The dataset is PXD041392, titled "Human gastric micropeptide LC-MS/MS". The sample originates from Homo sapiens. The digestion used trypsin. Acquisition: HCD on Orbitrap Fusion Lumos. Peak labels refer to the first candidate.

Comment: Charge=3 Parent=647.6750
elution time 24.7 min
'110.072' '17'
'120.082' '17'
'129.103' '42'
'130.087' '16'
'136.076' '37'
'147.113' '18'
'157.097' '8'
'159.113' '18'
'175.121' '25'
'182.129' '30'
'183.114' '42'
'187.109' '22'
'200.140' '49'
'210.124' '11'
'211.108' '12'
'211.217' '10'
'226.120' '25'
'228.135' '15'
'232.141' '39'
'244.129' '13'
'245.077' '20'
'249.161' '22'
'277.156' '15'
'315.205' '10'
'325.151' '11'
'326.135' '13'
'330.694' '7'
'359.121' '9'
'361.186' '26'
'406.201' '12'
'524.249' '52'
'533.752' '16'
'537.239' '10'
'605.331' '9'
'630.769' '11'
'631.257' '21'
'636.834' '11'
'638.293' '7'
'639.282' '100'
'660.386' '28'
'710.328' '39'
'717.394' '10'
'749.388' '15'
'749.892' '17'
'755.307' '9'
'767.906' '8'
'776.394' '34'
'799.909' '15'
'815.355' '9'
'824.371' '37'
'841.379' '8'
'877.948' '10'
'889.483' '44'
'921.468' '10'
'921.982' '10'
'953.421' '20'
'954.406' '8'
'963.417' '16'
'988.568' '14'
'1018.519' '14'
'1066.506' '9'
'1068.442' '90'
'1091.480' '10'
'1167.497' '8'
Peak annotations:
175.12: y1
660.39: y6
330.69: y6(2+)
889.48: y9
988.57: y10
636.83: y12(2+)
749.39: y14(2+)
799.91: y15(2+)
877.95: y17(2+)
921.47: y18(2+)
187.11: b2
244.13: b3
226.12: b3-H2O
159.11: a2
110.07: imm H
120.08: imm F
749.89: y14(2+) isotope
Call: VSGVTPQHM(+15.99)VGATPFAVAR
Posterior probability: 99%
Mods: oxidation on M9; Calculated monoisotopic mass: 1939.9938 Da; Precursor mass error: +4.8 ppm; Share of listed intensity explained: 23%; Bonds covered: 10 of 18; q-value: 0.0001; Order not shown by the fragments: P6-Q7, H8-M9, G11-T13, P14-A18
Looks chimeric with: QVDENWYEGR, 2+, precursor 648.29. Ions: b2 228.14, y2 232.14, y3 361.19, y4 524.25, y5 710.33, y6 824.37, y8 1068.44